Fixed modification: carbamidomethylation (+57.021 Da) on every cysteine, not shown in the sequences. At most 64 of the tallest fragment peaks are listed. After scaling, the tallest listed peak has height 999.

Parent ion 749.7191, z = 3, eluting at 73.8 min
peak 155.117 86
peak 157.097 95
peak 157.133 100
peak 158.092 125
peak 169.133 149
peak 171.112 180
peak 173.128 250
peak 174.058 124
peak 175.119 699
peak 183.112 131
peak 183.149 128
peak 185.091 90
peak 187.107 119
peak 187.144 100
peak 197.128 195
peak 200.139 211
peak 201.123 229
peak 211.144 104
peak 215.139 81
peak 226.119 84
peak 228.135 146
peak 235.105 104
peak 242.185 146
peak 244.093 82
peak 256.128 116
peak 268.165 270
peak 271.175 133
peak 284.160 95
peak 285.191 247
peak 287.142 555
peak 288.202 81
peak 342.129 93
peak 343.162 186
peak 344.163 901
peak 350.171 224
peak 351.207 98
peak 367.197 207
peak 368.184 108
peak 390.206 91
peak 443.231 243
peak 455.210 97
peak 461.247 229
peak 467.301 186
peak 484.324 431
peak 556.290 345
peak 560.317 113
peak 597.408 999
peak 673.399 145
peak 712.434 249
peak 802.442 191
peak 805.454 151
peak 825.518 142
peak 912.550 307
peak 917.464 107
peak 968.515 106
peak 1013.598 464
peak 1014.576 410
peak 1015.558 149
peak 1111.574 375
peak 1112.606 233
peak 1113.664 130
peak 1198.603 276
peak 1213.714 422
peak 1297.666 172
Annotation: {"y1 +R": 175.119, "y4 +AGS": 390.206, "y5 +A": 461.247, "y6 +V": 560.317, "y7 +L": 673.399, "y8 +E": 802.442, "y9 +D": 917.464, "y11 +PP": 1111.574, "y11²⁺": 556.290, "y12 +S": 1198.603, "y13 +V": 1297.666, "b1 +(+42.01)-M": 174.058, "b2 +L": 287.142, "b3 +G": 344.163, "b4 +V": 443.231, "y1-NH3": 158.092, "internal VSP": 284.160, "internal PDE": 342.129, "internal PDEL": 455.210}
Rank 1: (+42.01)-MLGVFSSSVVSPPDELVAAGSR
How sure: confident, 99%
Lower-ranked matches: none in contention
Modified residues: acetylation on the N-terminus
Explained intensity: 36%
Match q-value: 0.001
Precursor neutral mass: 2246.135 Da
Order not fixed by the main ion series: F5-V9, A19-S21

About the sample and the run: Digest: trypsin. Ion dissociation was performed by HCD.